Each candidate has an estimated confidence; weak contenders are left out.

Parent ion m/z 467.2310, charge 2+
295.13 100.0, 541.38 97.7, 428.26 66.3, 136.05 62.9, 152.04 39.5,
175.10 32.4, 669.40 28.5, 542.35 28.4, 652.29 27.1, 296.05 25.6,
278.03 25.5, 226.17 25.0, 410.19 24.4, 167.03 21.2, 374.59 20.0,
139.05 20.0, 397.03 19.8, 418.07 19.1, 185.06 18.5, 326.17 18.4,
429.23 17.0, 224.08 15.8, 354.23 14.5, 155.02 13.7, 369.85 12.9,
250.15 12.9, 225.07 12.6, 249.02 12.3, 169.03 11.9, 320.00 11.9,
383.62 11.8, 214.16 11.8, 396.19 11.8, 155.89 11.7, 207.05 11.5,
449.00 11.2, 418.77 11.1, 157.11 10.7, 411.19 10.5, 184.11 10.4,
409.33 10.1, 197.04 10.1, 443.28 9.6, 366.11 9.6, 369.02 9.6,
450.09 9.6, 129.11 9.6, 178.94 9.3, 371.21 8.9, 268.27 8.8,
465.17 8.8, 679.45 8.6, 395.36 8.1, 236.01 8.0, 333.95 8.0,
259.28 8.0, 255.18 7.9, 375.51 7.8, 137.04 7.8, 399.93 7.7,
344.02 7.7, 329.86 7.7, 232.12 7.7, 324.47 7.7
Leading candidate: S(+79.97)PQLGPVR
Certainty: 0.99
Also possible: none found
Mods: phosphorylation on S1 | Elemental formula: C37H65N12O14P | Calculated mass: 932.4481 Da | Intensity explained: 36% | Cleavages seen: 5 of 7 | Precursor neutral mass: 932.447 Da | Residues the ladder does not order: S1-P2, P6-V7
Assigned peaks: 167.03 -> b_2-H3PO4+; 175.10 -> y_1+; 295.13 -> b_3-H3PO4+; 354.23 -> y_3-NH3+; 371.21 -> y_3+; 428.26 -> y_4+; 429.23 -> y_4+ M+1; 465.17 -> b_5-H3PO4+; 541.38 -> y_5+; 542.35 -> y_5+ M+1; 669.40 -> y_6+

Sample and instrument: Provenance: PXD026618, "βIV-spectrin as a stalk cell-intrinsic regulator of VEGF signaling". The sample was taken from Mus musculus. The measurements were made on Orbitrap Fusion Lumos. Fragment masses are of low resolution, good to about 0.5 m/z.